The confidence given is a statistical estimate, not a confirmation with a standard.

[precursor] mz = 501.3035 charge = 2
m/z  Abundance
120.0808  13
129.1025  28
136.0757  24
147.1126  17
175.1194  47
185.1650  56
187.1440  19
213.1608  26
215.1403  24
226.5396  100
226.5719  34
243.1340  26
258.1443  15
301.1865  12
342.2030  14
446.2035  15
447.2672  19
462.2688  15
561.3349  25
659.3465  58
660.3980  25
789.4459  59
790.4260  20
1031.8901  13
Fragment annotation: 175.12 y1 +R, 462.27 y4 +STV, 561.33 y5 +V, 660.40 y6 +V, 789.45 y7 +E, 213.16 b2 +VL, 342.20 b3 +E, 185.17 a2
Top hit: VLEVVSTVR, probability 99%
Calculated monoisotopic mass: 1000.5917 Da | Precursor mass error: +0.7 ppm | Matched intensity: 38% | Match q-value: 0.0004

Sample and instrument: Source organism: Fomitopsis pinicola. Digestion of the proteins employed trypsin. Acquisition was done on Orbitrap Exploris 480.